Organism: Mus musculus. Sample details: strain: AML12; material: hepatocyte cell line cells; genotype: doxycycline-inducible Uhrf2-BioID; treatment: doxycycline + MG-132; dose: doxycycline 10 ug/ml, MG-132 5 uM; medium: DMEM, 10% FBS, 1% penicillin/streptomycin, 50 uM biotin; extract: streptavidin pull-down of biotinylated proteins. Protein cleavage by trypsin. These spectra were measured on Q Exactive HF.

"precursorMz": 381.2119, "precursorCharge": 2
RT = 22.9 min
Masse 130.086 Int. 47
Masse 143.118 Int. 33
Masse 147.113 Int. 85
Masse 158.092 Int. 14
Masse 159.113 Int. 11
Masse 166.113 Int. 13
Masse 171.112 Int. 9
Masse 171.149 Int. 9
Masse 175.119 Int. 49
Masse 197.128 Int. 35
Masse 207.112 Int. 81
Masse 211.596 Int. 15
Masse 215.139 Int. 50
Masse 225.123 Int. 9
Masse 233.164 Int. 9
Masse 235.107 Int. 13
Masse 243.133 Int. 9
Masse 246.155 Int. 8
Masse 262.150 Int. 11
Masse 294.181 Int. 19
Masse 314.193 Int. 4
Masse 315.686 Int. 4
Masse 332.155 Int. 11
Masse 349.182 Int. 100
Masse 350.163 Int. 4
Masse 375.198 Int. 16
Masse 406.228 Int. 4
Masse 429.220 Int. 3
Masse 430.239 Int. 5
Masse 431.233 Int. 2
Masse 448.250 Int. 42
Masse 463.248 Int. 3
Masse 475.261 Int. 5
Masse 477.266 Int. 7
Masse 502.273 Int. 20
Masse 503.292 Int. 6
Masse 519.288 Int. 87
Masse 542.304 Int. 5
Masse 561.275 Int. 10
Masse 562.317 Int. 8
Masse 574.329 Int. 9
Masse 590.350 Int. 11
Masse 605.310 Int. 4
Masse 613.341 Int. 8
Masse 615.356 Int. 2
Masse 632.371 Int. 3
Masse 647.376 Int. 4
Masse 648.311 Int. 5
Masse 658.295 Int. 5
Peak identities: 175.119 y(1); 262.150 y(2); 349.182 y(3); 448.250 y(4); 519.288 y(5); 632.371 y(6); 243.133 b(2); 158.092 y(1)-NH3; 332.155 y(3)-NH3; 430.239 y(4)-H2O; 225.123 b(2)-H2O; 215.139 a(2); 143.118 internal-AV-CO; 171.112 internal-AV
Call: ELAVSSR (0.99)
Formula: C31H56N10O12; Monoisotopic mass: 760.4079 Da; Share of listed intensity explained: 47%; Cleavages seen: 6 of 6; Species: Mus musculus